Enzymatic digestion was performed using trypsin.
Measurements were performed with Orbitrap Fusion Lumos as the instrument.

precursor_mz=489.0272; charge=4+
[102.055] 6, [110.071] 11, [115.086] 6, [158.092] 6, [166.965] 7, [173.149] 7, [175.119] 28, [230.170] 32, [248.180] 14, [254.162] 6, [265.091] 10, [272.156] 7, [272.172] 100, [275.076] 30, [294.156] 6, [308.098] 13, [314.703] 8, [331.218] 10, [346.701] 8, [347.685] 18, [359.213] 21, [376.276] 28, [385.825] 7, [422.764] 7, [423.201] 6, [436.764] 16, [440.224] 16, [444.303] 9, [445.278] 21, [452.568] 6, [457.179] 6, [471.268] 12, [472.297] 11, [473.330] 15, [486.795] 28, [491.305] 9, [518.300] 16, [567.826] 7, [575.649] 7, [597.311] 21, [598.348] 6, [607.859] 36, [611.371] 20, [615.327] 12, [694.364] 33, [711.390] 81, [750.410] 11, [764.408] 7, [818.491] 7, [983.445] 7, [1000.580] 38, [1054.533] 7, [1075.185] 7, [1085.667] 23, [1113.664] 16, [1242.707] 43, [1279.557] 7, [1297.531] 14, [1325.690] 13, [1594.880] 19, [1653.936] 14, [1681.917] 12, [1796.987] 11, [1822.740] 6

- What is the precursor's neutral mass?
  Evaluating 4 × (m/z − 1.00728) gives 1952.080 Da.

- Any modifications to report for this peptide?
  Yes, it bears a TMT 6/10/11-plex tag on the N-terminus.

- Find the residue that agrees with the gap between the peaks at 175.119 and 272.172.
  The distance between the peaks is 97.053, which fits the residue mass of proline (P), 97.053.

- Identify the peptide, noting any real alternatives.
  [TMT6plex]-EIRPFQLEPGREPR, high

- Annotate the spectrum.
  {"y1": 175.119, "y2": 272.172, "y6": 711.390, "y11": 1325.690, "y13": 1594.880, "b1": 359.213, "b2": 472.297, "b3++": 314.703, "b5++": 436.764, "b6": 1000.580, "b7": 1113.664, "b8": 1242.707, "b11+++": 518.300, "b12": 1681.917, "y1-NH3": 158.092, "y2-H2O": 254.162, "y5-NH3": 597.311, "y6-NH3": 694.364, "y6-NH3++": 347.685, "b3-NH3": 611.371, "a1": 331.218, "a2": 444.303, "a7": 1085.667, "a12": 1653.936, "internal EPGR": 440.224, "imm(E)": 102.055, "tag ion": 230.170}

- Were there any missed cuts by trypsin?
  1: after R11.

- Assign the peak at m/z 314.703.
  The annotation at m/z 314.703 is b3++, which stands for the first 3 residues (EIR), charge 2+.

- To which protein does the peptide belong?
  Rabenosyn, RAB effector (A0A8C0T4Y9), residues 553 to 566; the same sequence is also encoded elsewhere (other genes: 4).

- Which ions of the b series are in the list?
  b1, b2, b3, b5, b6, b7, b8, b11 and b12.